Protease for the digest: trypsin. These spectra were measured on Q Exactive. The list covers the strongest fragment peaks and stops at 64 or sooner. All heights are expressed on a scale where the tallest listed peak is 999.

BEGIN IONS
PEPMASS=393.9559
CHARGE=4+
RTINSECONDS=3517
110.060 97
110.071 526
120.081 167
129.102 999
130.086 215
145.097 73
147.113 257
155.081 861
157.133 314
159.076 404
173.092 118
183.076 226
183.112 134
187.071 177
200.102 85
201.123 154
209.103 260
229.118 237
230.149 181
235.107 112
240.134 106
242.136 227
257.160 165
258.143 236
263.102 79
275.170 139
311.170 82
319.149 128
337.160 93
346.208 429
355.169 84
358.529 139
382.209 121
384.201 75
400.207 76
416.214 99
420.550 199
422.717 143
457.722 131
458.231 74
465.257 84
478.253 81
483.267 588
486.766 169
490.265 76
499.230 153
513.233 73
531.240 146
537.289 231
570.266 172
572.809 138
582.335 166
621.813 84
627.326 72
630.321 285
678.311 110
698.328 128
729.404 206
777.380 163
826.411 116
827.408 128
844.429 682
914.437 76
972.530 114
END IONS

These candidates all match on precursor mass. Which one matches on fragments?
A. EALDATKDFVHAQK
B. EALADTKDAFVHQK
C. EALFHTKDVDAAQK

Which one? A, EALDATKDFVHAQK. The matched b and y ions number 17 for A, 12 for B and 5 for C.

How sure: 0.99
Peak assignments: 147.11: y1 +K; 275.17: y2 +Q; 346.21: y3 +A; 483.27: y4 +H; 242.14: y4²⁺; 582.34: y5 +V; 729.40: y6 +F; 844.43: y7 +D; 422.72: y7²⁺; 972.53: y8 +K; 486.77: y8²⁺; 537.29: y9²⁺ +T; 358.53: y9³⁺; 572.81: y10²⁺ +A; 382.21: y10³⁺; 630.32: y11²⁺ +D; 420.55: y11³⁺; 129.10: y1-H2O; 130.09: y1-NH3; 257.16: y2-H2O; 258.14: y2-NH3; 465.26: y4-H2O; 826.41: y7-H2O; 827.41: y7-NH3; 478.25: y8-NH3²⁺; 621.81: y11-NH3²⁺; 183.08: b2-H2O; 173.09: a2; 159.08: internal-DA-CO; 187.07: internal-DA; 200.10: internal-AQ; 201.12: internal-LD-CO; 209.10: internal-HA; 229.12: internal-LD; 230.15: internal-TK; 235.11: internal-DF-CO; 263.10: internal-DF; 337.16: internal-HAQ; 384.20: internal-FVH; 416.21: internal-DATK; 490.27: internal-KDFV; 499.23: internal-DFVH; 110.07: imm(H); 120.08: imm(F)